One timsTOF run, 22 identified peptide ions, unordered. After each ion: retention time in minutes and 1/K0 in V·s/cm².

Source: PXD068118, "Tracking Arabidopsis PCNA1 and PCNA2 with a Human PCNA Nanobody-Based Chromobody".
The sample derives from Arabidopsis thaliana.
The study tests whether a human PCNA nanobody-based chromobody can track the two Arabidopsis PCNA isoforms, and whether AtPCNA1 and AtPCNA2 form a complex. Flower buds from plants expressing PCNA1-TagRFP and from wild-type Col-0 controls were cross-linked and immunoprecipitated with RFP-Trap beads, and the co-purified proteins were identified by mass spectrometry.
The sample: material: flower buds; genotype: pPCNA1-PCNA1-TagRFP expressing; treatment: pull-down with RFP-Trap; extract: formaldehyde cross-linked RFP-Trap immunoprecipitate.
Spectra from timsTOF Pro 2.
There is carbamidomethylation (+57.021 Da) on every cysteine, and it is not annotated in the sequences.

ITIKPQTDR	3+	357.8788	14.0	0.769
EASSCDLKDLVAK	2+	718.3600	28.2	1.028
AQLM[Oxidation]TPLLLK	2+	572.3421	51.9	0.916
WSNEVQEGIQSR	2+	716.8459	22.3	0.973
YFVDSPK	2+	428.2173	19.3	0.819
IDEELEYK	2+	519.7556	20.4	0.842
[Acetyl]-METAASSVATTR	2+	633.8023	30.0	0.990
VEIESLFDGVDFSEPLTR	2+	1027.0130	76.1	1.206
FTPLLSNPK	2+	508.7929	35.9	0.871
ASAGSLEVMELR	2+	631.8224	44.7	0.935
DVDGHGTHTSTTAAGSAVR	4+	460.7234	11.7	0.789
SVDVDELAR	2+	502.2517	26.3	0.835
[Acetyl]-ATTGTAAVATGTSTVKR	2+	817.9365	20.4	1.179
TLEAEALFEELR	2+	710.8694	70.5	0.960
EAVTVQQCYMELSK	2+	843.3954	39.8	1.067
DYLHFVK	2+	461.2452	34.9	0.834
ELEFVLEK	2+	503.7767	48.8	0.855
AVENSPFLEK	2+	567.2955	27.7	0.886
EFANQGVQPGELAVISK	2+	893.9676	48.6	1.108
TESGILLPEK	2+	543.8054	32.9	0.862
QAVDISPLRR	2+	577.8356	24.3	0.918
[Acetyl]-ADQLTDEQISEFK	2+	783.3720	49.9	1.056